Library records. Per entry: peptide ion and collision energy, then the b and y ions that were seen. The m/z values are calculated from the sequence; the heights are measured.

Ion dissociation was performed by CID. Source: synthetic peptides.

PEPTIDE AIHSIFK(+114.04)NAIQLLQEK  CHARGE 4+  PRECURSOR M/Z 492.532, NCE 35
185.1284	2	b2+
259.1526	6	y4++
261.6554	2	b5++
276.1554	3	y2+
315.6947	9	y5++
322.1874	5	b3+
335.1896	7	b6++
342.5224	1	b8+++
366.2014	5	b9+++
379.7240	35	y6++
404.2140	81	y3+
409.2194	14	b4+
433.5858	2	y10+++
436.2660	10	y7++
446.5823	100	b11+++
456.2585	16	b7++
471.7846	5	y8++
482.6086	5	y11+++
484.2770	26	b12+++
513.2800	8	b8++
517.2980	45	y4+
520.3032	4	y12+++
522.3035	16	b5+
528.8060	7	y9++
548.7985	40	b9++
564.6579	4	b14+++
595.0002	7	y14+++
605.3406	53	b10++
607.6721	6	b15+++
630.3821	88	y5+
632.6949	15	y15+++
649.8750	16	y10++
669.3719	65	b6+
723.4092	16	y11++
725.9119	38	b12++
758.4407	54	y6+
782.4539	3	b13++
846.4832	1	b14++
871.5247	2	y7+

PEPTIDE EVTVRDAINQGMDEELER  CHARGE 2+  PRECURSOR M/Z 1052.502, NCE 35
304.1616	3	y2+
417.2456	14	y3+
499.7669	3	b9++
546.2882	16	y4+
553.7428	3	y9++
585.3355	8	b5+
592.3069	3	b11++
610.7642	3	y10++
657.8271	14	b12++
667.3063	2	y11++
675.3308	94	y5+
700.3624	48	b6+
715.3406	5	b13++
771.3995	8	b7+
790.3577	10	y6+
838.3889	5	y14++
844.3832	6	b15++
884.4836	11	b8+
887.9230	11	y15++
921.3982	17	y7+
938.4469	11	y16++
965.4465	5	b17++
978.4197	22	y8+
987.9811	3	y17++
998.5266	36	b9+
1106.4783	5	y9+
1126.5851	13	b10+
1183.6066	6	b11+
1220.5212	24	y10+
1314.6471	13	b12+
1333.6052	8	y11+
1404.6423	51	y12+
1429.6740	100	b13+
1519.6693	11	y13+
1558.7166	13	b14+
1687.7592	8	b15+
1800.8433	3	b16+
1929.8859	21	b17+

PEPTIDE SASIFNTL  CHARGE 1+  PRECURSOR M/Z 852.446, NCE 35
347.1925	3	y3+
359.1925	1	b4+
494.2609	23	y4+
506.2609	15	b5+
607.3450	10	y5+
620.3038	18	b6+
694.3770	43	y6+
721.3515	100	b7+
765.4141	3	y7+

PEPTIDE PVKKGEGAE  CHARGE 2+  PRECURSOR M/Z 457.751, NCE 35
148.0604	6	y1+
197.1284	21	b2+
219.0975	5	y2+
276.1190	2	y3+
325.2234	6	b3+
348.7056	2	b7++
359.6901	4	y7++
384.2242	70	b8++
409.2243	8	y8++
462.1831	2	y5+
590.2780	26	y6+
639.3824	5	b6+
696.4039	3	b7+
718.3730	100	y7+
767.4410	13	b8+
817.4414	10	y8+

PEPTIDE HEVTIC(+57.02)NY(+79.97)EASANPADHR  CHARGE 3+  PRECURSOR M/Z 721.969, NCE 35
234.1161	1	b4++
249.6246	2	y4++
267.1088	13	b2+
290.6581	1	b5++
298.1510	11	y5++
312.1779	38	y2+
355.1725	8	y6++
366.1772	11	b3+
390.6910	5	y7++
427.2048	7	y3+
427.6949	3	b7++
434.2070	9	y8++
467.2249	8	b4+
469.7256	12	y9++
498.2419	6	y4+
534.2469	5	y10++
549.2097	38	b8++
580.3090	20	b5+
595.2947	68	y5+
613.7310	23	b9++
649.2496	15	b10++
655.7617	18	y11++
692.7656	27	b11++
709.3376	66	y6+
712.7831	100	y12++
728.2842	3	b12++
740.3396	12	b6+
780.3748	25	y7+
785.3056	4	b13++
792.7985	22	y13++
833.8320	3	b14++
849.3405	17	y14++
854.3825	14	b7+
867.4067	28	y8+
869.3505	4	b15++
899.8644	60	y15++
926.8640	5	b16++
938.4438	17	y9+
949.3986	92	y16++
995.3935	11	b17++
1013.9199	23	y17++
1067.4865	7	y10+
1097.4122	11	b8+
1226.4547	11	b9+
1297.4918	15	b10+
1310.5161	3	y11+
1384.5239	2	b11+
1455.5610	3	b12+
1569.6040	9	b13+

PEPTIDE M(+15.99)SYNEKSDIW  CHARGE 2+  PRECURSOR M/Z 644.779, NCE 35
205.0972	24	y1+
235.0747	7	b2+
318.1812	6	y2+
398.1380	9	b3+
486.1924	12	b8++
512.1810	7	b4+
520.2402	7	y4+
527.7457	1	y8++
542.7344	36	b9++
571.2617	19	y9++
769.3185	4	b6+
777.3777	3	y6+
891.4207	13	y7+
971.3775	17	b8+
1054.4840	7	y8+
1084.4615	100	b9+
1141.5160	2	y9+

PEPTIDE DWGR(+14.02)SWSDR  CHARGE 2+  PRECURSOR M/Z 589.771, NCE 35
175.1190	3	y1+
439.2174	1	y7++
532.2570	100	y8++
650.2892	3	y5+
889.3951	4	b7+
1004.4221	10	b8+

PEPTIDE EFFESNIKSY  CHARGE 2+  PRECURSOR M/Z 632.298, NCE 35
182.0812	8	y1+
269.1132	76	y2+
277.1183	36	b2+
356.1872	3	y6++
397.2082	100	y3+
420.7085	1	y7++
424.1867	5	b3+
494.2427	28	y8++
498.2453	3	b8++
510.2922	23	y4+
541.7613	35	b9++
553.2293	11	b4+
567.7769	4	y9++
624.3351	33	y5+
711.3672	68	y6+
754.3043	4	b6+
840.4098	37	y7+
867.3883	49	b7+
987.4782	45	y8+
995.4833	33	b8+
1082.5153	20	b9+

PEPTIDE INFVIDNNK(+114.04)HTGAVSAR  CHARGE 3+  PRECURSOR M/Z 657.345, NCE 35
228.1343	22	b2+
331.1850	1	y7++
333.1881	5	y3+
375.2027	32	b3+
399.7145	2	y8++
432.2565	4	y4+
474.2711	17	b4+
503.2936	5	y5+
520.7834	6	y9++
560.3151	10	y6+
577.8049	8	y10++
587.3552	7	b5+
634.8264	23	y11++
661.3628	2	y7+
692.3398	49	y12++
702.3821	5	b6+
705.8599	6	b11++
734.3706	3	b12++
748.8818	100	y13++
769.8892	1	b13++
798.4217	60	y8+
816.4250	2	b7+
819.4233	3	b14++
862.9394	8	b15++
871.9503	87	y15++
898.4579	1	b16++
928.9717	15	y16++
930.4680	6	b8+